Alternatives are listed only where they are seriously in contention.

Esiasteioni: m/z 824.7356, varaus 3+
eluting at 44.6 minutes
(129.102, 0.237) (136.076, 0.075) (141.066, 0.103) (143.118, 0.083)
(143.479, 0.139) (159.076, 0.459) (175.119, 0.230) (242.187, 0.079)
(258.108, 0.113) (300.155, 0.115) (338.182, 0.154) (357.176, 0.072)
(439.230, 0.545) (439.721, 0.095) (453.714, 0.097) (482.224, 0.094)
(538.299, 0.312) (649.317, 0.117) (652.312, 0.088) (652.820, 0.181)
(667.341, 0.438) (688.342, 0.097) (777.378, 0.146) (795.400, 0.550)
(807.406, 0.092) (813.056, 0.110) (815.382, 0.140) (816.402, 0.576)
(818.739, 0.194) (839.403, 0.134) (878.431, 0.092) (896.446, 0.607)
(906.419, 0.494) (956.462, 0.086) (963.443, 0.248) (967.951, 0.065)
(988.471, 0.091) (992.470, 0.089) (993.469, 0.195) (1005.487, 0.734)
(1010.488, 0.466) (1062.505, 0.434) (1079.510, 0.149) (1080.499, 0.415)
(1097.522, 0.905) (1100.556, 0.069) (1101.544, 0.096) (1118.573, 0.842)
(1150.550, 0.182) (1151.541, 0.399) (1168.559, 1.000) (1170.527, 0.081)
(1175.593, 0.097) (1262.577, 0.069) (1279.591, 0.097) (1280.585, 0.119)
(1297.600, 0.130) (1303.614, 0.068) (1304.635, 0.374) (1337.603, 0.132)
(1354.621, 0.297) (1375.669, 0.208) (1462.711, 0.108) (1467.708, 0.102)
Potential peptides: {"KYELDQEVIE(+57.02)ASNTQEVTYR": "75%"}
Identified fragments: 136.076 is imm Y; 141.066 is AS-H2O internal; 159.076 is AS internal; 175.119 is y1; 258.108 is QE internal; 300.155 is IE(+57.02) internal; 338.182 is y2; 357.176 is LDQ internal; 439.230 is y3; 439.721 is y7-H2O^2+; 453.714 is b7^2+; 538.299 is y4; 649.317 is b5; 652.820 is b10^2+; 667.341 is y5; 688.342 is b11^2+; 777.378 is b6; 795.400 is y6; 839.403 is b14^2+; 878.431 is y7-H2O; 896.446 is y7; 906.419 is b7; 967.951 is b16^2+; 992.470 is y8-H2O; 993.469 is y8-NH3; 1005.487 is b8; 1010.488 is y8; 1079.510 is y9-H2O; 1080.499 is y9-NH3; 1097.522 is y9; 1100.556 is b9-H2O; 1101.544 is b9-NH3; 1118.573 is b9; 1150.550 is y10-H2O; 1151.541 is y10-NH3; 1168.559 is y10; 1304.635 is b10; 1337.603 is y11-NH3; 1354.621 is y11; 1375.669 is b11; 1462.711 is b12; 1467.708 is y12

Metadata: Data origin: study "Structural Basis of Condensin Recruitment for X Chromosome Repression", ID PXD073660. Source organism: Caenorhabditis elegans. Conditions of this sample: treatment: BS3 cross-linking; dose: 0.5 mM BS3; extract: in-gel trypsin digest of cross-linked bands. Cleaved with trypsin. Acquisition instrument: Orbitrap Ascend.